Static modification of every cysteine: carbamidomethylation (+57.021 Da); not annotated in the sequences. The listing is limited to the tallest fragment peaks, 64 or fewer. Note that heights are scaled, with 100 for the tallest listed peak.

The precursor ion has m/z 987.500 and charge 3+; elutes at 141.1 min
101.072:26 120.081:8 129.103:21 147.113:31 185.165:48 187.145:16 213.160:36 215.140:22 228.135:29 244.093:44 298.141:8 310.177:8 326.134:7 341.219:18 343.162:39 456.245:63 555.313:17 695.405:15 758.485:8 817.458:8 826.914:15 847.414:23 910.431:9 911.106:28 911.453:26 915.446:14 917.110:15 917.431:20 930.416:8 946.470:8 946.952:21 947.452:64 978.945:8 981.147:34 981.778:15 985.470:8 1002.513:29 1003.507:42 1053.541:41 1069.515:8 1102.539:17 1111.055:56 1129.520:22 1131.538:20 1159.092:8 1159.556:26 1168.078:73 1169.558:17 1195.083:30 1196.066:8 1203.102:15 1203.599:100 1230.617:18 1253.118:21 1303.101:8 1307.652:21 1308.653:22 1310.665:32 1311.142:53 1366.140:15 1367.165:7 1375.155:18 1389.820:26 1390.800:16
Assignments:
m/z 101.072: imm. Q
m/z 129.103: y(1)-H2O+
m/z 147.113: y(1)+
m/z 185.165: a(2)+
m/z 213.160: b(2)+
m/z 228.135: VQ internal
m/z 244.093: QD internal
m/z 341.219: b(3)+
m/z 343.162: VQD internal
m/z 456.245: b(4)+
m/z 555.313: b(5)+
m/z 695.405: y(14)++
m/z 758.485: y(7)+
m/z 1053.541: y(21)++
m/z 1102.539: y(22)-NH3++
m/z 1111.055: y(22)++
m/z 1159.556: y(23)-NH3++
m/z 1168.078: y(23)++
m/z 1195.083: y(24)-NH3++
m/z 1203.599: y(24)++
m/z 1253.118: y(25)++
m/z 1366.140: y(27)-NH3++
m/z 1389.820: y(14)+
Peptide call: LVQDVANN(deam)TNEEAGDGTTTATVLARSIAK [tentative]; alternatively LVQDVANNTN(deam)EEAGDGTTTATVLARSIAK [speculative]
The peaks do not settle the modification site.
Observed mass: 2959.478 Da

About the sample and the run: Taxon: Homo sapiens. The sample: method: Q Exactive, LC-MS/MS. Enzyme: trypsin. Dissociation method: HCD.